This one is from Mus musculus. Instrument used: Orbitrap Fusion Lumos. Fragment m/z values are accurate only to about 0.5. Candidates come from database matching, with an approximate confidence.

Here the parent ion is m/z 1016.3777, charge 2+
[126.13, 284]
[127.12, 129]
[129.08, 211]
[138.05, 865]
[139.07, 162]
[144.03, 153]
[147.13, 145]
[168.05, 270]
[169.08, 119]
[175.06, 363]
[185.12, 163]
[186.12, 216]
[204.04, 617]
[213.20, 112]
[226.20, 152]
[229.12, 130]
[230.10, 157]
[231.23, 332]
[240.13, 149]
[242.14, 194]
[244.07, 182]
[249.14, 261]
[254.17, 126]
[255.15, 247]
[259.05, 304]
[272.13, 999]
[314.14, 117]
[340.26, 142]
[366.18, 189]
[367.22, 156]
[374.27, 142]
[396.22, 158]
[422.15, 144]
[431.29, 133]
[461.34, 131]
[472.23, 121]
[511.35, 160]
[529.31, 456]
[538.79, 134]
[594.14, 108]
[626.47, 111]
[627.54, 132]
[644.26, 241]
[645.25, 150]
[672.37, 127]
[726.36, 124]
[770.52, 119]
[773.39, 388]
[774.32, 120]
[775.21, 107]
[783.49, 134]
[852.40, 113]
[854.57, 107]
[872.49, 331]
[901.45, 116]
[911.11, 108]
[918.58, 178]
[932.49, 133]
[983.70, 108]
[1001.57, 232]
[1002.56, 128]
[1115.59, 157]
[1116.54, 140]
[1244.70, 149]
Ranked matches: {"EFGDGS[Phospho]DENEVEDQEPR": "99%"}
Elemental formula: C78H115N22O40P; Monoisotopic mass: 2030.7379 Da; Share of listed intensity explained: 38%; From protein: DnaJ homolog subfamily C member 21 (Dnajc21, E9Q8D0); Position in protein: 278-294; Precursor neutral mass: 2030.741 Da
Ions assigned: 175.06 -> y1 | 249.14 -> a2 | 254.17 -> y2-H2O | 255.15 -> y2-NH3 | 259.05 -> b2-H2O | 272.13 -> y2 | 431.29 -> b4-H2O | 511.35 -> y4-H2O | 529.31 -> y4 | 644.26 -> y5 | 773.39 -> y6 | 774.32 -> y6 13C | 872.49 -> y7 | 1001.57 -> y8 | 1002.56 -> y8 13C | 1115.59 -> y9 | 1116.54 -> y9 13C | 1244.70 -> y10